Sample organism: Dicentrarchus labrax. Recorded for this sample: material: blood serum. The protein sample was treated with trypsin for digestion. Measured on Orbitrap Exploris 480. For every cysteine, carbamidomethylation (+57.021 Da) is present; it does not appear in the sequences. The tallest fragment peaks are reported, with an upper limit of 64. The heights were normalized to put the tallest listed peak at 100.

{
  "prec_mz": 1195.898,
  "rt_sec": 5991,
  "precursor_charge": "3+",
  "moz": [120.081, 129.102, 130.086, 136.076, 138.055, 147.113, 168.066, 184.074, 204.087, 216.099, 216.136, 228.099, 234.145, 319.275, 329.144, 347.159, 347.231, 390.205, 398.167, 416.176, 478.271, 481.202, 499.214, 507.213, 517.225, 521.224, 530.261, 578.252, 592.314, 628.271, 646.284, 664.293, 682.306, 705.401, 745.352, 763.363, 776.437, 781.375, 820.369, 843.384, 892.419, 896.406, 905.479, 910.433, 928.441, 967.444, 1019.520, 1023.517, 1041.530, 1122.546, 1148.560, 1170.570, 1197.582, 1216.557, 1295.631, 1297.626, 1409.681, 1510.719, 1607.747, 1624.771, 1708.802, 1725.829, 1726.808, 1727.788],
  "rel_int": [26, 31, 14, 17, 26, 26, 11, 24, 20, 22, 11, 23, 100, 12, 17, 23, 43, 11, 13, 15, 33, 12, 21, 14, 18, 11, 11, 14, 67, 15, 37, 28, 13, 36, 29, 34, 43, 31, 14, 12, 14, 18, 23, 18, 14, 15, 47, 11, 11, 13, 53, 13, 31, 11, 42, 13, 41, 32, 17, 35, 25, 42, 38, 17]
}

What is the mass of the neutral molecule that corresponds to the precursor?
Neutral mass = 3 × (m/z − 1.00728) = 3584.672 Da.

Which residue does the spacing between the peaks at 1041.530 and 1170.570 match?
They sit 129.040 apart, and that matches glutamate (E) (residue mass 129.043).

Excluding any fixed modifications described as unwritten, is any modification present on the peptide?
None.

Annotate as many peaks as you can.
147.11  y1 +K
234.15  y2 +S
347.23  y3 +I
478.27  y4 +M
592.31  y5 +N
705.40  y6 +L
776.44  y7 +A
905.48  y8 +E
1019.52  y9 +N
1148.56  y10 +E
1295.63  y11 +F
1409.68  y12 +N
1510.72  y13 +T
1624.77  y14 +N
1725.83  y15 +T
347.16  b4
682.31  b7 +STF
781.38  b8 +V
928.44  b9 +F
1041.53  b10 +L
1170.57  b11 +E
129.10  y1-H2O
130.09  y1-NH3
216.14  y2-H2O
1607.75  y14-NH3
1708.80  y15-NH3
228.10  b3-H2O
329.14  b4-H2O
416.18  b5-H2O
517.23  b6-H2O
664.29  b7-H2O
763.36  b8-H2O
910.43  b9-H2O
1023.52  b10-H2O
216.10  internal TN
390.21  internal FLE
507.21  internal YDLD
521.22  internal LEYD
120.08  imm. F
136.08  imm. Y

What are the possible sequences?
1. SSATSTFVFLEYDLDALTNTNFENEALNMISK | confident, 99%

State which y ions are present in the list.
y1, y2, y3, y4, y5, y6, y7, y8, y9, y10, y11, y12, y13, y14 and y15.